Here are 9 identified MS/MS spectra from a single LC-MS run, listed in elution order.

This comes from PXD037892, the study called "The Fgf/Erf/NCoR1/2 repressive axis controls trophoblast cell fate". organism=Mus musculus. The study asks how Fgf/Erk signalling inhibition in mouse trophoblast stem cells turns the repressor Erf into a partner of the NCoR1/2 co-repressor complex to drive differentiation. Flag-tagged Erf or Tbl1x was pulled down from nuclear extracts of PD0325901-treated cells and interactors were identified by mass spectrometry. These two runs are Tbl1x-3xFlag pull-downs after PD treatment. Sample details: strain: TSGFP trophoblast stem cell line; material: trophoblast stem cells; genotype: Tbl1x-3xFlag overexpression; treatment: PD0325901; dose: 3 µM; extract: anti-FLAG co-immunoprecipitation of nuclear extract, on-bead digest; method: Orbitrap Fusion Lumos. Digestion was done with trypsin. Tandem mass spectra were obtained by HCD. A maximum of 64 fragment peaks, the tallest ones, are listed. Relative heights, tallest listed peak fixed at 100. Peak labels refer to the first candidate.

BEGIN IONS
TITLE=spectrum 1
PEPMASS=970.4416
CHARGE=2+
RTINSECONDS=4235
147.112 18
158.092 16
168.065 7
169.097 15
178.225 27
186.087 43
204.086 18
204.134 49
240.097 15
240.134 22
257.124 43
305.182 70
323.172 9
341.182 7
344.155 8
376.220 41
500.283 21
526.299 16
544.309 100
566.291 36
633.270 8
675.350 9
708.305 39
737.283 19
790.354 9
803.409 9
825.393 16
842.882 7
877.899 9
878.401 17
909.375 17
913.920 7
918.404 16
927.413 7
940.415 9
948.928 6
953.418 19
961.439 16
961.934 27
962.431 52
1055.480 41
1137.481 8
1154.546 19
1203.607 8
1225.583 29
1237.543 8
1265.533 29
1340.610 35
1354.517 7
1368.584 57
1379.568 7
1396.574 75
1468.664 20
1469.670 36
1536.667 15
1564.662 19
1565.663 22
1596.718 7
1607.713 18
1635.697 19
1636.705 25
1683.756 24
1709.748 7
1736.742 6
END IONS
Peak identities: 147.112: y1 | 204.134: y2 | 305.182: y3 | 376.220: y4 | 544.309: y6 | 675.350: y7 | 803.409: y9 | 1055.480: y11 | 1154.546: y12 | 1225.583: y13 | 1340.610: y14 | 1468.664: y15 | 1596.718: y16 | 1683.756: y17 | 877.899: y18^2 | 186.087: b2 | 257.124: b3 | 344.155: b4 | 1137.481: b11 | 1265.533: b13 | 1396.574: b14 | 1564.662: b16 | 1635.697: b17 | 1736.742: b18 | 526.299: y6-18 | 790.354: y16-17^2 | 240.097: b3-17 | 158.092: a2 | 1237.543: a13 | 1368.584: a14 | 1536.667: a16 | 1607.713: a17 | 961.439: prec-18^2 | 961.934: prec-17^2 | 169.097: PA internal | 240.134: PAA internal | 341.182: PAAT internal | 878.401: y18^2 M+1 | 962.431: prec-17^2 M+1 | 1469.670: y15 M+1 | 1565.663: b16 M+1 | 1636.705: b17 M+1
Proposed peptide: NAASQQDAVTEGAMPAATGK with a sodium ion in place of a proton (+21.982 Da); the site is not settled (0.90)

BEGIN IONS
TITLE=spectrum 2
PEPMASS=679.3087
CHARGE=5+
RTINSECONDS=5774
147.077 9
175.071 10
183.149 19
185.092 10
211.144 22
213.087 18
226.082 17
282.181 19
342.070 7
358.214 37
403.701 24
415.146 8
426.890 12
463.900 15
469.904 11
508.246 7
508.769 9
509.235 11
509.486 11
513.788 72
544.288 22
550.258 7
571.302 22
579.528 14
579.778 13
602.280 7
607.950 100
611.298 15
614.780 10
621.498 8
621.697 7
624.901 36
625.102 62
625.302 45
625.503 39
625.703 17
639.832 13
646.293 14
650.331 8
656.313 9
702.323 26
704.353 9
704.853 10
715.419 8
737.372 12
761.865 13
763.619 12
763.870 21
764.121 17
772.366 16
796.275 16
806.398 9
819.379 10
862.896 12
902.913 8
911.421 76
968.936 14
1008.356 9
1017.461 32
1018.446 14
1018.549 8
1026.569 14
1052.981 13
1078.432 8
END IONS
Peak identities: 715.419: y6 | 358.214: y6^2 | 1026.569: y9 | 513.788: y9^2 | 571.302: y10^2 | 639.832: y11^2 | 426.890: y11^3 | 704.353: y12^2 | 469.904: y12^3 | 761.865: y13^2 | 508.246: y13^3 | 819.379: y14^2 | 862.896: y15^2 | 911.421: y16^2 | 607.950: y16^3 | 968.936: y17^2 | 646.293: y17^3 | 1017.461: y18^2 | 1052.981: y19^2 | 702.323: y19^3 | 772.366: y21^3 | 175.071: b2 | 342.070: b3 | 1078.432: b9 | 902.913: y16-17^2 | 147.077: a2 | 183.149: PL-28 internal | 185.092: PS internal | 211.144: PL internal | 213.087: PD internal | 282.181: PLA internal | 415.146: DPSD internal | 737.372: PTSHWK internal | 704.853: y12^2 M+1
Proposed peptide: SSS[Phospho]PTSHWKPLAPDPSDDEHDPVDSISRPR (0.85)
Precursor error: -1.0 ppm

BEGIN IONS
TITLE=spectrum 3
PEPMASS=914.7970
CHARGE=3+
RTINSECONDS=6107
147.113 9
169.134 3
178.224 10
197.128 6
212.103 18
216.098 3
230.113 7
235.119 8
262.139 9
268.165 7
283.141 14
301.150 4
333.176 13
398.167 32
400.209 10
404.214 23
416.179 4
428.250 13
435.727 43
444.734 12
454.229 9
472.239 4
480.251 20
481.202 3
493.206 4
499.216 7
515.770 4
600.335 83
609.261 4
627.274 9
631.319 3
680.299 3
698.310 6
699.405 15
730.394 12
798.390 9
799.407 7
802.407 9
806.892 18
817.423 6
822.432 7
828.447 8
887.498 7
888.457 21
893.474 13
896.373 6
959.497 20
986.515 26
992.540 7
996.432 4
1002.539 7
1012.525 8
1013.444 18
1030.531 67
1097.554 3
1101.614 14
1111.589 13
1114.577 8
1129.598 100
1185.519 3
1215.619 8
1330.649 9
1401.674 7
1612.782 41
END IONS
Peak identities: 147.113: y1 | 262.139: y2 | 333.176: y3 | 404.214: y4 | 600.335: y6 | 699.405: y7 | 828.447: y8 | 986.515: y10 | 1114.577: y11 | 1215.619: y12 | 1330.649: y13 | 1401.674: y14 | 1612.782: y16 | 806.892: y16^2 | 235.119: b2 | 631.319: b6 | 730.394: b7 | 817.423: b8 | 888.457: b9 | 444.734: b9^2 | 959.497: b10 | 480.251: b10^2 | 1030.531: b11 | 515.770: b11^2 | 1129.598: b12 | 1097.554: y11-17 | 799.407: b8-18 | 400.209: b8-18^2 | 435.727: b9-18^2 | 1012.525: b11-18 | 1111.589: b12-18 | 1002.539: a11 | 169.134: VP-28 internal | 197.128: VP internal | 212.103: PN internal | 230.113: TQ internal | 268.165: AVP internal | 283.141: PNA internal | 301.150: TQA internal | 398.167: PNAD internal | 416.179: ADTQ internal | 454.229: PVAAD internal | 499.216: PNADT internal | 627.274: PNADTQ internal
Proposed peptide: HPPLEGVSAAAVPNADTQASEVPVAADK via the M+1 peak (0.99)

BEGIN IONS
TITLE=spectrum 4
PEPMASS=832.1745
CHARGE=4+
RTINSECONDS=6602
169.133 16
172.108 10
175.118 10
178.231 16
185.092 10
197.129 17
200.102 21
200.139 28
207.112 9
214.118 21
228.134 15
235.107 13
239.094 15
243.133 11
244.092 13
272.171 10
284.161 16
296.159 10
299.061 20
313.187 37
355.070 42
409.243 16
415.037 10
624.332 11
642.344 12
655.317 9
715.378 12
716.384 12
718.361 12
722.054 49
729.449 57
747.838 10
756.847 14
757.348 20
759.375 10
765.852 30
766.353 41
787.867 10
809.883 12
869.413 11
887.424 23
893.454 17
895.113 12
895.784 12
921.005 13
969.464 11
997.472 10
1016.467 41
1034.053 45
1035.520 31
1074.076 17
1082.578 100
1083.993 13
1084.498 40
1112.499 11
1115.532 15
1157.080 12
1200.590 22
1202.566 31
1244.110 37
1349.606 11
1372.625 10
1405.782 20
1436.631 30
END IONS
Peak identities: 729.449: y7 | 1405.782: y13 | 921.005: y17^2 | 1034.053: y19^2 | 1082.578: y20^2 | 722.054: y20^3 | 1157.080: y21^2 | 1200.590: y22^2 | 1244.110: y23^2 | 895.113: y25^3 | 200.102: b2 | 313.187: b3 | 642.344: b6 | 296.159: b3-17 | 409.243: b4-17 | 624.332: b6-18 | 172.108: a2 | 284.161: SPV internal
Proposed peptide: QAILESPVSSC[Methylthio]PPELANHPDAQHKPGTILTK via the M+1 peak (0.90)

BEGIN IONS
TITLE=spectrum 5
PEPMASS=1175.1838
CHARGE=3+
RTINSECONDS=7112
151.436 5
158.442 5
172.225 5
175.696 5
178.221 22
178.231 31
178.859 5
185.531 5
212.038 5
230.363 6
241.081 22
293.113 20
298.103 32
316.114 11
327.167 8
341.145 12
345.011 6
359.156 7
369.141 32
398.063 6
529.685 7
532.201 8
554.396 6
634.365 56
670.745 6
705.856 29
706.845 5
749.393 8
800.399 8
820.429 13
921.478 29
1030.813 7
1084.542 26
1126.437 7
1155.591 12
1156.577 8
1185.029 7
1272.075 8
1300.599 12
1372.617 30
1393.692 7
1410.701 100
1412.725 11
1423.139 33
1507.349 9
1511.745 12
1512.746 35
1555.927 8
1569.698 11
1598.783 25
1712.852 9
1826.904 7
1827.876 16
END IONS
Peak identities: 634.365: y5 | 749.393: y6 | 820.429: y7 | 921.478: y8 | 1084.542: y9 | 1155.591: y10 | 1410.701: y13 | 705.856: y13^2 | 1511.745: y14 | 1598.783: y15 | 1826.904: y17 | 316.114: b3 | 1393.692: y13-17 | 241.081: b2-18 | 298.103: b3-18 | 369.141: b4-18 | 532.201: b5-18 | 293.113: YE internal | 327.167: PSAA internal | 1512.746: y14 M+1
Proposed peptide: EEGAYETGSGGAEEEAEDLSTPSAAYTADSRPFK via the M+1 peak (0.90)

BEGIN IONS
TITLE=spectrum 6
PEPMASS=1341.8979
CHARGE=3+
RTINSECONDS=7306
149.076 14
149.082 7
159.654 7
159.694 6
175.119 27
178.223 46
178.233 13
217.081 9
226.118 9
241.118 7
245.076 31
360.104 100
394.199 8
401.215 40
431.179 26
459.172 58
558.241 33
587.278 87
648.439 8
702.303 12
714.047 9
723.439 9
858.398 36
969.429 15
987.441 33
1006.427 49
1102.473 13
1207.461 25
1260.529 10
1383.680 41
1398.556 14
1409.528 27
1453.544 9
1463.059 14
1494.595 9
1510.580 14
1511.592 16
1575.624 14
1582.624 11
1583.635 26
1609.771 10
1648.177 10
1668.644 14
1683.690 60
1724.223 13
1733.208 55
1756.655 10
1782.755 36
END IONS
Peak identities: 175.119: y1 | 401.215: y3 | 587.278: y5 | 702.303: y6 | 858.398: y8 | 987.441: y9 | 1102.473: y10 | 1260.529: y12 | 1409.528: y13 | 1510.580: y14 | 1668.644: y16 | 1207.461: y23^2 | 1398.556: y26^2 | 1463.059: y27^2 | 1583.635: y29^2 | 1648.177: y30^2 | 1683.690: y31^2 | 1733.208: y32^2 | 1782.755: y33^2 | 245.076: b2 | 360.104: b3 | 459.172: b4 | 558.241: b5 | 1383.680: b12 | 1609.771: b14 | 969.429: y9-18 | 1724.223: y32-18^2 | 217.081: a2 | 431.179: a4 | 1511.592: y14 M+1
Proposed peptide: DEDVVVAEQIERPEPQ[Deamidated]SDDDSSATC[Methylthio]SADEGVDGEPER via the M+1 peak (0.90)

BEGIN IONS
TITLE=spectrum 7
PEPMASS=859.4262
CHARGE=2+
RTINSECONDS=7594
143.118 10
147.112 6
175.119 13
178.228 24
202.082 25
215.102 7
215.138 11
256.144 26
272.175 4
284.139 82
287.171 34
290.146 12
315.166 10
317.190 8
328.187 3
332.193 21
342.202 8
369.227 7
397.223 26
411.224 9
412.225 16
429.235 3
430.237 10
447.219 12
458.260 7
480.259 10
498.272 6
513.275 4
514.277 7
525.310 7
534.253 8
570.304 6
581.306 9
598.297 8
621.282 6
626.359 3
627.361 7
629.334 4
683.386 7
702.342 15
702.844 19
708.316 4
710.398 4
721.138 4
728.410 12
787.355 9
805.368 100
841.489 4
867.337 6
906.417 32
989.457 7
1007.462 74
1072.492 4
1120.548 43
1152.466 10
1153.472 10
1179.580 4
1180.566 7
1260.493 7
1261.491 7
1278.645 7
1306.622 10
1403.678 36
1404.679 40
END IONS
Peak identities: 147.112: y1 | 332.193: y3 | 447.219: y4 | 534.253: y5 | 621.282: y6 | 708.316: y7 | 805.368: y8 | 906.417: y9 | 1007.462: y10 | 1120.548: y11 | 1306.622: y12 | 1403.678: y13 | 702.342: y13^2 | 202.082: b3 | 315.166: b4 | 598.297: b6 | 787.355: y8-18 | 989.457: y10-18 | 287.171: a4 | 570.304: a6 | 215.138: IT internal | 256.144: PW-28 internal | 284.139: PW internal | 397.223: IPW internal | 498.272: PWIT internal | 702.844: y13^2 M+1 | 1404.679: y13 M+1
Proposed peptide: SGGIPWITTPSSSN[Deamidated]GQK (0.99)
Precursor error: +3.5 ppm

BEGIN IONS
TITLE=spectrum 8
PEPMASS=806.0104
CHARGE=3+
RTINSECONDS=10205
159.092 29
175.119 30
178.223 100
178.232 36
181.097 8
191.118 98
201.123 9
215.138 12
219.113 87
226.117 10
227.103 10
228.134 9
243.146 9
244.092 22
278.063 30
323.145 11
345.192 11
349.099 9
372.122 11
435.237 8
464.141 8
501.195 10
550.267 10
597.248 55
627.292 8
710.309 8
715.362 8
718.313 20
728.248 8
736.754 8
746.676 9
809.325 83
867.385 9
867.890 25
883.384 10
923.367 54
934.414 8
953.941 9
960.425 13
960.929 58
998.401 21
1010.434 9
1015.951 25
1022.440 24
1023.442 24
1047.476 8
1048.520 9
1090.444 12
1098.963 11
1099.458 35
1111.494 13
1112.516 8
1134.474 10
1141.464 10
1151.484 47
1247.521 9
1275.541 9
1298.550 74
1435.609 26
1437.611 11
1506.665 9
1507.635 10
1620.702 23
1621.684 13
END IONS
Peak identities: 175.119: y1 | 597.248: y5 | 809.325: y7 | 923.367: y8 | 1022.440: y9 | 1151.484: y10 | 1298.550: y11 | 1435.609: y12 | 718.313: y12^2 | 1506.665: y13 | 1620.702: y14 | 867.385: y15^2 | 960.425: y16^2 | 1098.963: y18^2 | 1134.474: y19^2 | 219.113: b2 | 1015.951: y17-17^2 | 1090.444: y18-17^2 | 1099.458: b9-18 | 1247.521: b10-17 | 191.118: a2 | 228.134: LN internal | 278.063: C[Methylthio]Q internal | 323.145: NAH internal | 349.099: AC[Methylthio]Q internal | 464.141: C[Methylthio]QW internal | 159.092: imm(W) | 867.890: y15^2 M+1 | 960.929: y16^2 M+1 | 1023.442: y9 M+1
Proposed peptide: FAC[Methylthio]QWLNAHFEVNPDC[Methylthio]SVSR via the M+1 peak (0.99)

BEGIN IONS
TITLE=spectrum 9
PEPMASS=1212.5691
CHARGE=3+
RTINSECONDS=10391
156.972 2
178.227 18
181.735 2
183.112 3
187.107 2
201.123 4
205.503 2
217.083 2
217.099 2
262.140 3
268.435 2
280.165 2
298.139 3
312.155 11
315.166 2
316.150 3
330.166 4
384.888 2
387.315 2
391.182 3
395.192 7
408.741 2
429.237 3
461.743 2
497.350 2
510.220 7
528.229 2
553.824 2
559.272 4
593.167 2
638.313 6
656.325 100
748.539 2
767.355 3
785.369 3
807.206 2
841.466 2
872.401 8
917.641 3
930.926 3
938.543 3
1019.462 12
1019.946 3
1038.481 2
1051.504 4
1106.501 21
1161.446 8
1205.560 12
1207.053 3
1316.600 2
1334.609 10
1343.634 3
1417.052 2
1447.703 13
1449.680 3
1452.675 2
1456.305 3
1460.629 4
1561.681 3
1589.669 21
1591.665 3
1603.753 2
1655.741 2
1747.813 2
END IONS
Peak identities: 262.140: y2 | 391.182: y3 | 559.272: y5 | 656.325: y6 | 785.369: y7 | 872.401: y8 | 1019.462: y9 | 1106.501: y10 | 1205.560: y11 | 1334.609: y12 | 1447.703: y13 | 201.123: b2 | 330.166: b3 | 429.237: b4 | 1460.629: b14 | 1589.669: b15 | 638.313: y6-18 | 767.355: y7-18 | 1316.600: y12-18 | 183.112: b2-18 | 312.155: b3-18 | 1207.053: b23-17^2 | 1561.681: a15 | 187.107: VS internal | 217.083: SE internal | 298.139: PAE internal | 316.150: SEV internal | 395.192: EPPA internal | 510.220: PPAED internal
Proposed peptide: ISEVSSDSFADHGQEPSLSTLLEVSFSEPPAEDK via the M+1 peak (0.90)